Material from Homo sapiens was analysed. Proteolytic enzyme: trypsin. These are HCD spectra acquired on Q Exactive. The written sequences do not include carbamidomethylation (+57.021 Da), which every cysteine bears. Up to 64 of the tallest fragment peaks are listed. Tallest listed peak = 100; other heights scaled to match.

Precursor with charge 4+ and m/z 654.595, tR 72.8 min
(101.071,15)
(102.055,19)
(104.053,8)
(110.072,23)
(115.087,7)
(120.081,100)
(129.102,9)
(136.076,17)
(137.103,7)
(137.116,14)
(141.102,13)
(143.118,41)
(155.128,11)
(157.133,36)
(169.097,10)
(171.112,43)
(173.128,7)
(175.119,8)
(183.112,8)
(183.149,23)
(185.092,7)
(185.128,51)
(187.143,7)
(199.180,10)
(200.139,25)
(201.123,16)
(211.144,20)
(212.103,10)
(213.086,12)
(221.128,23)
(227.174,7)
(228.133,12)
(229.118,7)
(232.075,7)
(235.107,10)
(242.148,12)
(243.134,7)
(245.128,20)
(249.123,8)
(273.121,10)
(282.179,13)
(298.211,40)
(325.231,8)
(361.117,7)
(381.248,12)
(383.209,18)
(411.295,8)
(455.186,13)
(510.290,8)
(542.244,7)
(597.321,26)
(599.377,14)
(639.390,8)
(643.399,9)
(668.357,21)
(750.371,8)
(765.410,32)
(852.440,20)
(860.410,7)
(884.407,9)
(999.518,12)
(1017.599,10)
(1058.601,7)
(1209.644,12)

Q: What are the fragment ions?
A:
  102.055 immonium E
  120.081 immonium F
  157.133 a2
  185.128 b2
  282.179 y2
  298.211 b3
  381.248 y3
  383.209 y7++
  411.295 b4
  455.186 internal EPNN
  510.290 y4
  542.244 internal PDLSE
  597.321 y5
  668.357 y6
  765.410 y7
  852.440 y8
  999.518 y9
  1209.644 y11

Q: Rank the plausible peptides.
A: AILLPDLSEPNNEPLFSPASEVPR(+10)
Certainty: firm, 99%

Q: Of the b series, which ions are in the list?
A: b2, b3 and b4.

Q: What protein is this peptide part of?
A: Protein ELYS (AHCTF1, Q8WYP5), residues 2104 to 2127.